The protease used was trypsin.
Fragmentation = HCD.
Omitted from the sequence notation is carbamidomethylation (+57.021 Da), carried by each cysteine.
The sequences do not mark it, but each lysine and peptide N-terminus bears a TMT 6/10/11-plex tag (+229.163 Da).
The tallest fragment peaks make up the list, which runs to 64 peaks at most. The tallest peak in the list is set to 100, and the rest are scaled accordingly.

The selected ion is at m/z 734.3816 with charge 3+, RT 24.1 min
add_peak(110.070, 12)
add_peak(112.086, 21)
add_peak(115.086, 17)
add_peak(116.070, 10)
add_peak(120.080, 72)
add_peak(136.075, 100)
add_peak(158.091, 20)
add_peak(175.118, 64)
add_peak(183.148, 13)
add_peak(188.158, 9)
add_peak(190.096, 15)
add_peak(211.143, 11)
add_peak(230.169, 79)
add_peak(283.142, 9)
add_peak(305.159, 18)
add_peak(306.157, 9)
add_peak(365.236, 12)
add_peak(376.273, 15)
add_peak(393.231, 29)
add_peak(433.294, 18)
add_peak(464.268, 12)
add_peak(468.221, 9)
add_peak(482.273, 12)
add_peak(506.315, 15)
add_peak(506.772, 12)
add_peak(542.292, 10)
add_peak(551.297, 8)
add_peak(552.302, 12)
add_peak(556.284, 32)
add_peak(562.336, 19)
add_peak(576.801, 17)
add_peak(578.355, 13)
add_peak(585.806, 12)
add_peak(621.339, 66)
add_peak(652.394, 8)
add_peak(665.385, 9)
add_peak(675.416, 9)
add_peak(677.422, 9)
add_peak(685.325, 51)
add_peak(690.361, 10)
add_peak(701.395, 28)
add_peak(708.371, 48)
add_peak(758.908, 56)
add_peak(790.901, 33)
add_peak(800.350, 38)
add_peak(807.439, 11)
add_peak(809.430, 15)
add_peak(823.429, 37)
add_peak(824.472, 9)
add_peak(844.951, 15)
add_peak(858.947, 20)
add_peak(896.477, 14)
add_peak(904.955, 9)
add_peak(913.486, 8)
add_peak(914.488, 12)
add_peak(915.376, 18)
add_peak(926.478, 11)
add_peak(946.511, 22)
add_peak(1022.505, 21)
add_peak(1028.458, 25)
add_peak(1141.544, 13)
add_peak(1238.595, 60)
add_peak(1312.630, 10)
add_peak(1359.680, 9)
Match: YLDSVRPLLDDEAYFR - 99%
Modifications: only the fixed ones | Monoisotopic mass: 2200.1367 Da | Matched intensity: 73% | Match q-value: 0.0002 | Precursor neutral mass: 2200.123 Da | Residues whose order the peaks leave open: Y14-F15
Interpreted peaks: y1 175.118; y4 556.284; y5 685.325; y6 800.350; y7 915.376; y8 1028.458; y9 1141.544; y10 1238.595; y13++ 790.901; y15++ 904.955; b1 393.231; b2 506.315; b3 621.339; b4 708.371; b5 807.439; b6++ 482.273; b10++ 701.395; b11++ 758.908; b12++ 823.429; b13++ 858.947; y1-NH3 158.091; y2-NH3 305.159; y3-NH3 468.221; b4-H2O 690.361; b6-NH3 946.511; a1 365.236; internal PL-CO 183.148; internal PL 211.143; Imm-R-NH3 112.086; Imm-F 120.080; Imm-Y 136.075; intact tag 230.169